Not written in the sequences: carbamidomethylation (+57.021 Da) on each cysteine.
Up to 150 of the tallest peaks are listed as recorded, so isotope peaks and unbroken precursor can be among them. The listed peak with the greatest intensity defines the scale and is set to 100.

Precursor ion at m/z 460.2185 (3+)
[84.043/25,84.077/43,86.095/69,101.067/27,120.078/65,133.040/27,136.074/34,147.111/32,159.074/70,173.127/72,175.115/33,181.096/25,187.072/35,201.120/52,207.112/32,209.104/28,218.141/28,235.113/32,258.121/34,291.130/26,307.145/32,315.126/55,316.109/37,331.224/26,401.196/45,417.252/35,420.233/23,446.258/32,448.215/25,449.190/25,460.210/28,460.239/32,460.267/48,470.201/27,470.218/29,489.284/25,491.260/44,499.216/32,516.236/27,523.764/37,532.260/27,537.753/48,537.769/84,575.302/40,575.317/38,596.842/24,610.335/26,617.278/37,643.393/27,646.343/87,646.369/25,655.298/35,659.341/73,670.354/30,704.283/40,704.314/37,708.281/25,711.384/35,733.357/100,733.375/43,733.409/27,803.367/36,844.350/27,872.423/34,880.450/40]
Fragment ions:
86.095	immonium L/I
101.067	y2-NH3++
120.078	immonium F
147.111	y1+
159.074	a2+
187.072	b2+
201.120	y2-NH3+
315.126	b3+
446.258	y4+
499.216	b5+
523.764	y10-H2O++
575.302	y5+
646.343	y6+
733.375	y7+
880.450	y8+
Candidates, best first:
1) DAQPSFSAEDIAK	almost certain, 99%
Formula: C59H91N15O23; Precursor error: -5.5 ppm; Share of listed intensity explained: 29%; Observed mass: 1377.634 Da; Order not fixed by the main ion series: D1-A2, P4-S5, D10-A12

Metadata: Source species: Homo sapiens. Sample details: strain: 201B7 induced pluripotent stem cell line (passage 32); material: cell lysate tryptic digest. The protease used was trypsin. Note that the instrument was TripleTOF 5600.